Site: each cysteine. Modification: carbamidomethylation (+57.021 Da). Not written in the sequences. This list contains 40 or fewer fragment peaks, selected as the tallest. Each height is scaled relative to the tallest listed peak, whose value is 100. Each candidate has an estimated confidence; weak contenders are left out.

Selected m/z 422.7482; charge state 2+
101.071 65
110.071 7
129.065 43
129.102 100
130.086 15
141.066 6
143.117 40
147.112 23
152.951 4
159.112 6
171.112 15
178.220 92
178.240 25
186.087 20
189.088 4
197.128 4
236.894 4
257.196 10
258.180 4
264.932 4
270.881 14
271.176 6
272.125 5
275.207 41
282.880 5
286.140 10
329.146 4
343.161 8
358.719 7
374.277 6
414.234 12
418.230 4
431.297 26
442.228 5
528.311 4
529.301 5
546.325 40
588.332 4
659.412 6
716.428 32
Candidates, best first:
#1 GAGLDGVKK (very high, 99%)
PTMs: none; Elemental formula: C36H65N11O12; Monoisotopic mass: 843.4814 Da; Bonds covered: 7 of 8; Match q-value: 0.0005; Peptide ends: one end was not made by the enzyme; Stretches of unproven order: G1-A2
Peak annotations:
101.071 65 a2
110.071 7 n/a
129.065 43 b2
129.102 100 y1-H2O
130.086 15 y1-NH3
141.066 6 n/a
143.117 40 internal-GL-CO
147.112 23 y1
152.951 4 n/a
159.112 6 n/a
171.112 15 internal-GL
178.220 92 n/a
178.240 25 n/a
186.087 20 b3
189.088 4 n/a
197.128 4 n/a
236.894 4 n/a
257.196 10 y2-H2O
258.180 4 y2-NH3
264.932 4 n/a
270.881 14 n/a
271.176 6 n/a
272.125 5 internal-DGV
275.207 41 y2
282.880 5 n/a
286.140 10 internal-GLD
329.146 4 n/a
343.161 8 internal-GLDG
358.719 7 y7++
374.277 6 y3
414.234 12 precursor-NH3++
418.230 4 n/a
431.297 26 y4
442.228 5 n/a
528.311 4 y5-H2O
529.301 5 y5-NH3
546.325 40 y5
588.332 4 n/a
659.412 6 y6
716.428 32 y7

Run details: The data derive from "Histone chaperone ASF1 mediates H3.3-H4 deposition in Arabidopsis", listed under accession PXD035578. The analysed material came from Arabidopsis thaliana. The study asks whether the Arabidopsis histone chaperone ASF1 works with the HIRA (H3.3) or CAF-1 (H3.1) deposition pathway. Immunoprecipitation-mass spectrometry of tagged ASF1A and ASF1B from inflorescences identified interacting proteins, alongside genetic, chromatin and transcriptomic analyses of asf1 mutants. Recorded for this sample: strain: Col-0; method: IP-MS, 140 min gradient, Orbitrap. Digestion of the proteins employed trypsin. Fragmentation type: HCD.